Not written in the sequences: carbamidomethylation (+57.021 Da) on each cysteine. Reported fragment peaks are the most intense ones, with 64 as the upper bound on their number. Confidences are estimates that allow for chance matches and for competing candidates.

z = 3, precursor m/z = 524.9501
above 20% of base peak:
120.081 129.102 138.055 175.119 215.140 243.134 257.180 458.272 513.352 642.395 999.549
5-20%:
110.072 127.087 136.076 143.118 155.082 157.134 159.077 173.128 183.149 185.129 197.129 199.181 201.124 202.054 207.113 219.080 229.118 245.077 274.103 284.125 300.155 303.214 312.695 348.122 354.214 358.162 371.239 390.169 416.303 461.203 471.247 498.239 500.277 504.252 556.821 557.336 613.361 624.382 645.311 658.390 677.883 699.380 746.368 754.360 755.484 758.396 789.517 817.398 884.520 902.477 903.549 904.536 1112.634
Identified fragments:
mz,ion
175.119,y1 +R
303.214,y2 +K
416.303,y3 +I
513.352,y4 +P
257.180,y4++
642.395,y5 +E
755.484,y6 +L
884.520,y7 +E
999.549,y8 +D
500.277,y8++
1112.634,y9 +I
556.821,y9++
613.361,y10++ +L
677.883,y11++ +E
219.080,b2 +AM(ox)
348.122,b3 +E
461.203,b4 +L
624.382,y5-H2O
312.695,y5-H2O++
155.082,b2-CH4SO
284.125,b3-CH4SO
754.360,b7-CH4SO
358.162,int IDE
390.169,int M(ox)EL
471.247,int ELID
Candidate: AM(ox)ELIDELEPIKR, very high, 99%
Error: +3.5 ppm
Intensity explained: 43%
Neutral mass: 1571.828 Da
Order not shown by the fragments: A1-M2

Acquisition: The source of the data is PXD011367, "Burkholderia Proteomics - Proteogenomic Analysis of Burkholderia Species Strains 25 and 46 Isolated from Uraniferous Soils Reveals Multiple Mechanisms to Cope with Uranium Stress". The sample was obtained from Burkholderia sp. H5.7(2011). Sample details: strain: SRS-46; genome: SAMN08567954; material: cells; treatment: untreated (no uranium); dose: 0 µM uranium; time: 1 day; medium: 4 M medium with 0.04% yeast extract. The protease here was trypsin. MS instrument: Q Exactive.